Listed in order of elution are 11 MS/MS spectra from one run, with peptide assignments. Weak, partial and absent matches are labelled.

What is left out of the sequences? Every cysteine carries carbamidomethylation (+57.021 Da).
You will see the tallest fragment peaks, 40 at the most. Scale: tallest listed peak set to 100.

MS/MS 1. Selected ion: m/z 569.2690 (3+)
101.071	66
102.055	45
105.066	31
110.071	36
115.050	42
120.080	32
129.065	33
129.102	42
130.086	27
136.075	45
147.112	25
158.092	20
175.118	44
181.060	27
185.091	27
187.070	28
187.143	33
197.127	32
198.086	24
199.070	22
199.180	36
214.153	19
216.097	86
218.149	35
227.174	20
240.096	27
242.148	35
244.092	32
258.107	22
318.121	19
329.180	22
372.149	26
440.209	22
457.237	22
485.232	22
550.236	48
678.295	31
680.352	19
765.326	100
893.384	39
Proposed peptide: GGEQISQIQSQTNCR (99%)
Order taken from the database: S6-I8, T12-C14
Interpreted peaks: 765.326 is y6, 216.097 is a3, 101.071 is Imm-Q, 550.236 is y4, 102.055 is Imm-E, 175.118 is y1, 115.050 is b2, 893.384 is y7, 244.092 is b3, 678.295 is y5, 372.149 is b4, 329.180 is int. QIS, 457.237 is a5, 485.232 is b5, 158.092 is y1-NH3, 318.121 is y2-NH3

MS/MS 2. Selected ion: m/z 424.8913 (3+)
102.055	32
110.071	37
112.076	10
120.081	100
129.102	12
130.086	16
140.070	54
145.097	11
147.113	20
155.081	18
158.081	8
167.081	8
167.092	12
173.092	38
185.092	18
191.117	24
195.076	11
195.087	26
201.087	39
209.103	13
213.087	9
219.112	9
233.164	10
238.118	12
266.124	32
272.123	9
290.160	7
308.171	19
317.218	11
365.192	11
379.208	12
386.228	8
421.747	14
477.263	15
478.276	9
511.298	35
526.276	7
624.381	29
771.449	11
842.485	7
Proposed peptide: ETAEAFLGHAVK (99%)
Order taken from the database: E1-E4, G8-H9, A10-V11
Interpreted peaks: 120.081 is Imm-F, 201.087 is int. AE, 173.092 is int. TA, 110.071 is Imm-H, 511.298 is y5, 102.055 is a1, 266.124 is int. GHA, 624.381 is y6, 195.087 is int. GH, 191.117 is int. AF-CO, 147.113 is y1, 308.171 is int. LGH, 155.081 is int. TA-H2O, 130.086 is y1-NH3, 477.263 is y9-H2O^2, 421.747 is y8^2, 209.103 is int. HA, 379.208 is int. LGHA, 129.102 is y1-H2O, 167.092 is int. GH-CO, 317.218 is y3, 145.097 is int. TA-CO, 771.449 is y7, 365.192 is int. GHAV, 213.087 is b2-H2O, 219.112 is int. AF, 272.123 is int. AEA, 386.228 is y7^2, 842.485 is y8

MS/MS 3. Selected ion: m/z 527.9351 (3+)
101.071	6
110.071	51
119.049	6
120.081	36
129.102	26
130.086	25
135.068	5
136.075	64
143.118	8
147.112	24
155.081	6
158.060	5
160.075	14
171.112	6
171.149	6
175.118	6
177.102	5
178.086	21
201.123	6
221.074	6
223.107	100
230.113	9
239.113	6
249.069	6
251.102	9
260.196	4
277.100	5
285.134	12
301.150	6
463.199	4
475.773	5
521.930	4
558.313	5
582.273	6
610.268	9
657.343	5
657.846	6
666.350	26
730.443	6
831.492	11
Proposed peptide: SYTDFHTAVTQAIK (90%)
Order taken from the database: S1-Y2, T3-D4, F5-H6, A8-A12
Interpreted peaks: 223.107 is a2, 136.075 is Imm-Y, 110.071 is Imm-H, 120.081 is Imm-F, 666.350 is y12^2, 129.102 is y1-H2O, 130.086 is y1-NH3, 147.112 is y1, 285.134 is int. FH, 831.492 is y8, 251.102 is b2, 230.113 is int. TQ, 143.118 is int. AV-CO, 657.846 is y12-H2O^2+i, 101.071 is Imm-Q, 730.443 is y7, 201.123 is int. VT, 171.112 is int. AV, 239.113 is int. HT, 301.150 is int. TQA, 657.343 is y12-H2O^2, 558.313 is y10^2, 475.773 is y9-H2O^2, 260.196 is y2, 521.930 is prec-H2O^3

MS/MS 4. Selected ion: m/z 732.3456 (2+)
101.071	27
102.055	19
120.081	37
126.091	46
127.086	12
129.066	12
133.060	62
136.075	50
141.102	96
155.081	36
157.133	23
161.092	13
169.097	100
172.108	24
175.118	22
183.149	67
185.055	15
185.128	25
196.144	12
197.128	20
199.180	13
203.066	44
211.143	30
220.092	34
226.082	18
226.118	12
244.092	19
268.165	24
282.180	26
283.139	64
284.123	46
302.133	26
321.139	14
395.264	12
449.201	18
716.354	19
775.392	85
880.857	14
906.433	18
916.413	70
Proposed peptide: DSVFVPAGWDNEK (90%)
Order taken from the database: D1-S2, P6-A7, G8-K13
Interpreted peaks: 916.413 is y8, 284.123 is b3-H2O, 203.066 is b2, 120.081 is Imm-F, 302.133 is b3, 268.165 is int. VPA, 102.055 is Imm-E, 716.354 is b7, 449.201 is b4, 185.055 is b2-H2O, 226.118 is int. PAG

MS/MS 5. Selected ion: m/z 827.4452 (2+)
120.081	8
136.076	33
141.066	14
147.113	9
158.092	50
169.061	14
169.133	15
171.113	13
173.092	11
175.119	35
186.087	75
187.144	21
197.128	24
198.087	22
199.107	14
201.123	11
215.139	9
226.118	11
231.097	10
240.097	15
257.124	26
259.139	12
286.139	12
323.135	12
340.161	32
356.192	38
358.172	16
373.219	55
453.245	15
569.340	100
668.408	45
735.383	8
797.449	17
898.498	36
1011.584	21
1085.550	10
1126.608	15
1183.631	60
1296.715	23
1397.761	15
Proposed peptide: NAATLGDLTEVPVPTR (99%)
Order taken from the database: N1-A2, P12-V13, P14-T15
Interpreted peaks: 569.340 is y5, 186.087 is b2, 1183.631 is y11, 373.219 is y3, 158.092 is a2, 668.408 is y6, 356.192 is y3-NH3, 898.498 is y8, 175.119 is y1, 340.161 is b4-H2O, 257.124 is b3, 197.128 is int. VP, 1296.715 is y12, 187.144 is int. TL-CO, 1011.584 is y9, 797.449 is y7, 358.172 is b4, 1397.761 is y13, 240.097 is b3-NH3, 169.133 is int. VP-CO, 453.245 is b5-H2O, 1126.608 is y10, 169.061 is b2-NH3, 199.107 is int. PT, 171.113 is int. LG, 286.139 is int. LGD, 259.139 is y2-NH3, 173.092 is int. AT, 1085.550 is b11, 231.097 is int. TE, 215.139 is int. TL

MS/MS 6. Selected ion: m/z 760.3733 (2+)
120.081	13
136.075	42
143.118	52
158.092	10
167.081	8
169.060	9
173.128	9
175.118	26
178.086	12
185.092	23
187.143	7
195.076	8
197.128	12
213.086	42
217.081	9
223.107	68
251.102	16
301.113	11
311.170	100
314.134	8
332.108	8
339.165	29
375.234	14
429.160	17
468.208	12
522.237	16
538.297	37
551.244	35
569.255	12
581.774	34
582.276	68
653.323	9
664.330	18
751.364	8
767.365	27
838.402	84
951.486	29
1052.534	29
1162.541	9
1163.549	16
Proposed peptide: [Gln->pyro-Glu]-QGGIETIANDYSLR (99%)
Order taken from the database: Q1-G2, G3-I4, S12-L13
Interpreted peaks: 311.170 is a4, 838.402 is y7, 223.107 is int. YS-CO, 136.075 is Imm-Y, 538.297 is y4, 551.244 is b6-H2O, 951.486 is y8, 339.165 is b4, 1052.534 is y9, 767.365 is y6, 175.118 is y1, 664.330 is b7-H2O, 251.102 is int. YS, 375.234 is y3, 468.208 is b5, 569.255 is b6, 301.113 is int. AND, 158.092 is y1-NH3, 653.323 is y5, 169.060 is b2, 751.364 is prec-H2O^2

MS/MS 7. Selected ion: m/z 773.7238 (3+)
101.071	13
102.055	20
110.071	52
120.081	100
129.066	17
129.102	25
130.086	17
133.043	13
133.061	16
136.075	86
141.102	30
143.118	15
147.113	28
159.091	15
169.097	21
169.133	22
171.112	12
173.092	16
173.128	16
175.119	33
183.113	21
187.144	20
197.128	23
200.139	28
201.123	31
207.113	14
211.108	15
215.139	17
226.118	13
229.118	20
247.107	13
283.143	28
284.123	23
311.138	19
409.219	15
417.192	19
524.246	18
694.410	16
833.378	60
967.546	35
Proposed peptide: GAHGIIVVYDITDQESFNNVK (45%); alternatively TIPWLENRTPEKTM[Oxidation]QAMQK as its M+1 isotope (10%)
Interpreted peaks (top candidate): 120.081 is Imm-F, 136.075 is Imm-Y, 110.071 is Imm-H, 147.113 is y1, 129.102 is y1-H2O, 102.055 is Imm-E, 129.066 is b2, 130.086 is y1-NH3, 101.071 is a2

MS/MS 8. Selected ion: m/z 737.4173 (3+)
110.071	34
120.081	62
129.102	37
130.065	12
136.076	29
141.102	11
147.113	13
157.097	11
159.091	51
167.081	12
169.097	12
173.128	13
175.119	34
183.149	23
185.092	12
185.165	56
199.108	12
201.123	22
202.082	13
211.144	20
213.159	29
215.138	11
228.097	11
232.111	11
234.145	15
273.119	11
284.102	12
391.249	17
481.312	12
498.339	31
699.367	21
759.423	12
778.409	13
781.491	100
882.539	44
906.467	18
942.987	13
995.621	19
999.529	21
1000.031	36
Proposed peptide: KEDLAAALSSASAITPSVPIIR (90%)
Order taken from the database: K1-A7, L8-A13, P16-V18, P19-I21
Interpreted peaks: 781.491 is y7, 882.539 is y8, 175.119 is y1, 498.339 is y4, 699.367 is b7, 995.621 is y9, 391.249 is y7^2, 481.312 is y4-NH3

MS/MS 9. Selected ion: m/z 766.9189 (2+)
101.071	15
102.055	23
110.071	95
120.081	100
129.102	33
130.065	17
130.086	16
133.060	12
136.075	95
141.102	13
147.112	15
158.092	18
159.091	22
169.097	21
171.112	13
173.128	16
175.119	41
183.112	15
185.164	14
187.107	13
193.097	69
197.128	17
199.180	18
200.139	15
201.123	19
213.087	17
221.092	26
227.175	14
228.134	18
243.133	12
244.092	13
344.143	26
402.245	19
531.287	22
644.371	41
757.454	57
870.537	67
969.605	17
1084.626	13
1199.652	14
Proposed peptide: GYLDDVILLENLR (99%)
Order taken from the database: G1-Y2, N11-L12
Interpreted peaks: 136.075 is Imm-Y, 193.097 is a2, 870.537 is y7, 757.454 is y6, 644.371 is y5, 175.119 is y1, 344.143 is int. LDD, 221.092 is b2, 102.055 is Imm-E, 531.287 is y4, 402.245 is y3, 228.134 is int. NL, 158.092 is y1-NH3, 199.180 is int. IL-CO, 969.605 is y8, 200.139 is int. NL-CO, 227.175 is int. IL, 1199.652 is y10, 244.092 is int. EN, 1084.626 is y9, 243.133 is int. LE

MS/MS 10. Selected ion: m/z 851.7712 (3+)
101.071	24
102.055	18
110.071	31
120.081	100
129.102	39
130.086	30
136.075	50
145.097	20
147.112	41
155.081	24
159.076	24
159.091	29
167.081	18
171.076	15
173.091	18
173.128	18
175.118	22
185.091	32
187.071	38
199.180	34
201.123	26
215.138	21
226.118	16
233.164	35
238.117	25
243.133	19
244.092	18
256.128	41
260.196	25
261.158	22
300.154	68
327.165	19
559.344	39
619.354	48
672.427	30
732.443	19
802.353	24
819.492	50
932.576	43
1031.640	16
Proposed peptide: ATTAQDDVTGDGTTSTVLFIGELLK (90%)
Order taken from the database: A1-T2, T3-V8, T9-T16, G21-L23
Interpreted peaks: 120.081 is Imm-F, 300.154 is int. IGE, 819.492 is y7, 932.576 is y8, 147.112 is y1, 256.128 is b3-H2O, 129.102 is y1-H2O, 559.344 is y5, 187.071 is int. GE, 233.164 is int. LF-CO, 672.427 is y6, 130.086 is y1-NH3, 201.123 is int. VT, 260.196 is y2, 159.076 is int. TG, 101.071 is Imm-Q, 802.353 is b8, 155.081 is b2-H2O, 261.158 is int. LF, 215.138 is int. EL-CO, 145.097 is a2, 327.165 is b4-H2O, 243.133 is int. EL, 173.128 is int. VT-CO, 173.091 is b2, 102.055 is Imm-E, 244.092 is int. QD, 1031.640 is y9

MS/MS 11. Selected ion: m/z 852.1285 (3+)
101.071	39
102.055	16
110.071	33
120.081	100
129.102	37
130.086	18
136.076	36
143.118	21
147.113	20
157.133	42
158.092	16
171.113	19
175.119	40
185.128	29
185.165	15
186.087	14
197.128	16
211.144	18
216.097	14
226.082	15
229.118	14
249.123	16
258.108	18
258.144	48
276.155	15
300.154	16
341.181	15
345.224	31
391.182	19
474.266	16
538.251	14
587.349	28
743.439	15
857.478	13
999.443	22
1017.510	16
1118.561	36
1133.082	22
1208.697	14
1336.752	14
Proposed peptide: QSGLLDAALVLNQLTCNGVLEGIR (90%)
Order taken from the database: Q1-S2, G3-L14, G18-V19, G22-I23
Interpreted peaks: 258.144 is int. SGL, 175.119 is y1, 101.071 is a1, 1118.561 is y10, 345.224 is y3, 587.349 is y5, 258.108 is int. DAA, 474.266 is y4, 300.154 is int. LDA, 158.092 is y1-NH3, 1017.510 is y9, 102.055 is Imm-E, 743.439 is y7, 216.097 is b2, 857.478 is y8

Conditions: The sample material stems from Brugia malayi. Sample details: material: microfilariae; time: microfilariae; treatment: PNGase F deglycosylation in 18O water; extract: total tryptic peptides (no enrichment). The proteins underwent trypsin digestion. Note that the data were acquired on Q Exactive with HCD fragmentation.